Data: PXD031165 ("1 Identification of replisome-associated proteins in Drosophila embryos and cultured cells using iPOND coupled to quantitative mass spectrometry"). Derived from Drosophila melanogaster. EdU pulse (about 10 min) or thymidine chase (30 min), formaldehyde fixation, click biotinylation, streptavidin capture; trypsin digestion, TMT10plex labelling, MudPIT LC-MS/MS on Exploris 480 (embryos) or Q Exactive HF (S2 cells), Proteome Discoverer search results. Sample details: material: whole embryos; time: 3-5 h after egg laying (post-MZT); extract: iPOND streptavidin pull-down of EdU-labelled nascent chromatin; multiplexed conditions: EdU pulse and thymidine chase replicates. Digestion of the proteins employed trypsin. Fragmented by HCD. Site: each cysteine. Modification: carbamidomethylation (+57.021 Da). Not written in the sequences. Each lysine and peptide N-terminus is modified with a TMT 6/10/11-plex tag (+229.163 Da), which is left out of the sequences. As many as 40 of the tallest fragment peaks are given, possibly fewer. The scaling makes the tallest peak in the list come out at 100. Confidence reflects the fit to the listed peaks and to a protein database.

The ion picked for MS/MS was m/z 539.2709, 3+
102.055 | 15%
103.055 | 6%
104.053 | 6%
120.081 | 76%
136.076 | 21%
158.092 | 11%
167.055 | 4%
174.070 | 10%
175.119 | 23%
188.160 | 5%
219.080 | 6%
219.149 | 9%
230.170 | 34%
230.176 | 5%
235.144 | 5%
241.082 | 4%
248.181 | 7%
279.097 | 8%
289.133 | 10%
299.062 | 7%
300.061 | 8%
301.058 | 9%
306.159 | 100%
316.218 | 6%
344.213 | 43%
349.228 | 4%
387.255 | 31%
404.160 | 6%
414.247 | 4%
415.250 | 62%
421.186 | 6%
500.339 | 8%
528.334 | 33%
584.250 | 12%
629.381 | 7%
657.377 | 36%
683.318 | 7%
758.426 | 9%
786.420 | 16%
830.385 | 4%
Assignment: NALEEFVYDMR
Match confidence: near certain
Could also be: -
Modified residues: only the fixed ones
Chemical formula: C69[13C]4H111N16[15N]O22S
Calculated monoisotopic mass: 1614.7915 Da
Precursor mass error: -0.4 ppm
Cleavages seen: 10 of 10
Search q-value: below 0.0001
Source protein: Hsc70Cb, isoform G (Hsp110, M9MSL3)
Residues: 615-625
Organism: Drosophila melanogaster
Measured neutral mass: 1614.791 Da
Assigned peaks: 102.055 immonium E, 104.053 immonium M, 120.081 immonium F, 136.076 immonium Y, 158.092 y1-NH3, 175.119 y1, 230.170 whole tag, 279.097 internal YD, 289.133 y2-NH3, 306.159 y2, 316.218 a1, 344.213 b1, 387.255 a2, 404.160 y3-NH3, 415.250 b2, 421.186 y3, 500.339 a3, 528.334 b3, 584.250 y4, 629.381 a4, 657.377 b4, 683.318 y5, 758.426 a5, 786.420 b5, 830.385 y6